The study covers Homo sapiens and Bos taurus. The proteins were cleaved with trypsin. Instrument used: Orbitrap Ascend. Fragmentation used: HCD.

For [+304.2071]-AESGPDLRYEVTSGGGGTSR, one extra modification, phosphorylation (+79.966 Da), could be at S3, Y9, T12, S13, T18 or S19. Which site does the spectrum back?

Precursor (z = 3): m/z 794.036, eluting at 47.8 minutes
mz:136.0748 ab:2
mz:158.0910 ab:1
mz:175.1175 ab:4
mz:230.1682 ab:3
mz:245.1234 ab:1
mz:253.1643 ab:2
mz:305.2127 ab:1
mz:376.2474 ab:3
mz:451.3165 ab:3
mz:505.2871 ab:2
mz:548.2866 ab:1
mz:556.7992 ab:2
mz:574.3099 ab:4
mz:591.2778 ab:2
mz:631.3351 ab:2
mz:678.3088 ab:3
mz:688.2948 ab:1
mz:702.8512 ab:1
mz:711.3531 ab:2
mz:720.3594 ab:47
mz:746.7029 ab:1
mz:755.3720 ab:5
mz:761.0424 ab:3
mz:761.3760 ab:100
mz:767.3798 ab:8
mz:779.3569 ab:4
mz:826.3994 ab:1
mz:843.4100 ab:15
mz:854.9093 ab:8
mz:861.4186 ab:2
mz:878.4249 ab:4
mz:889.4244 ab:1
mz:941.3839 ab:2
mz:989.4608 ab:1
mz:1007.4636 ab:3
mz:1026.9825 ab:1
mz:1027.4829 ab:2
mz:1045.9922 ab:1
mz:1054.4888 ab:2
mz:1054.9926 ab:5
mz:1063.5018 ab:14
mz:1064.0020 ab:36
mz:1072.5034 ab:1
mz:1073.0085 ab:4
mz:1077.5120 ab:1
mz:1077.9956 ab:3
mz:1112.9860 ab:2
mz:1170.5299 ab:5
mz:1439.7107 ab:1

Putting the modification on S3 matches y14(2+) at 720.3594, y17(2+) at 854.9093 and y12 at 1170.5299; putting it on Y9 does not. Placement on S3 fits y14(2+) at 720.3594, y17(2+) at 854.9093 and y12 at 1170.5299; placement on T12 does not. The site that agrees with y14(2+) at 720.3594, y17(2+) at 854.9093 and y12 at 1170.5299 is S3 and not S13. S3 is the modified position, so the peptide reads [+304.2071]-AES[+79.9663]GPDLRYEVTSGGGGTSR.

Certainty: almost certain, 99%
Interpreted peaks: precursor-98(3+) at 761.3760, y14(2+) at 720.3594, b6-98 at 843.4100, y17(2+) at 854.9093, y12 at 1170.5299, y1 at 175.1175, b3-98 at 574.3099, y10 at 878.4249, y9 at 779.3569, b1 at 376.2474, y8 at 678.3088, y11 at 1007.4636, b6 at 941.3839, y14-18(2+) at 711.3531, immonium Y at 136.0748, b8-98(2+) at 556.7992, b2 at 505.2871, b4-98 at 631.3351, y7 at 591.2778, y18-98(2+) at 889.4244, intact tag at 305.2127, y2-17 at 245.1234, y1-17 at 158.0910, y14 at 1439.7107, b10-98(2+) at 702.8512, y16(2+) at 826.3994, y11-18 at 989.4608